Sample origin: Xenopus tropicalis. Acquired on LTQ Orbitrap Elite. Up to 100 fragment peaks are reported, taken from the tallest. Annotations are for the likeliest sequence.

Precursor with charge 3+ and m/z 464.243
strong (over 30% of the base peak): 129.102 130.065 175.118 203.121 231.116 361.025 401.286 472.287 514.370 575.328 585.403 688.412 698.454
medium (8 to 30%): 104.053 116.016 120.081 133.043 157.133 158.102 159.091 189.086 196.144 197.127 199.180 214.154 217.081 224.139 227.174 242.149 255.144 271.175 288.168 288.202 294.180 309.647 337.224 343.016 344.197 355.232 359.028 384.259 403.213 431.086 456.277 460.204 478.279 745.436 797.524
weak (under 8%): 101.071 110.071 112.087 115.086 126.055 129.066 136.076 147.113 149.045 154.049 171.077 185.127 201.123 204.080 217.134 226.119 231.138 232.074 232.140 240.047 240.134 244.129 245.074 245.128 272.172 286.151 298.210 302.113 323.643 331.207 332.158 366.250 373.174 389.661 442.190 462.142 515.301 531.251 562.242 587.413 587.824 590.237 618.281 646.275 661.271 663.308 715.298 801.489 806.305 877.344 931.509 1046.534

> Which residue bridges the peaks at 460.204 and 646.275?
A gap of 186.071 fits tryptophan (W), residue mass 186.079.

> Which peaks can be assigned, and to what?
175.118 = y1 +R, 288.202 = y2 +L, 401.286 = y3 +L, 514.370 = y4 +I, 585.403 = y5 +A, 745.436 = y6 +C[Carbamidomethyl], 931.509 = y7 +W, 1046.534 = y8 +D, 587.824 = y9++ +K, 217.081 = b2 +SE, 460.204 = b4 +KD, 646.275 = b5 +W, 323.643 = b5++, 806.305 = b6 +C[Carbamidomethyl], 877.344 = b7 +A, 271.175 = y2-NH3, 384.259 = y3-NH3, 442.190 = b4-H2O, 189.086 = a2, 618.281 = a5, 298.210 = internal AIL, 373.174 = internal EKD, 462.142 = internal DWC[Carbamidomethyl], 590.237 = internal KDWC[Carbamidomethyl], 112.087 = imm. R-NH3, 133.043 = imm. C(cam), 159.091 = imm. W

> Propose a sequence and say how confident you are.
SEKDWC[Carbamidomethyl]AILLR
Estimated probability: 0.99
Other possibilities: nothing close

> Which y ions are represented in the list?
y1, y2, y3, y4, y5, y6, y7, y8 and y9.

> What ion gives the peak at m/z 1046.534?
m/z 1046.534 is identified as y8, representing the last 8 residues (DWCAILLR), charge 1+.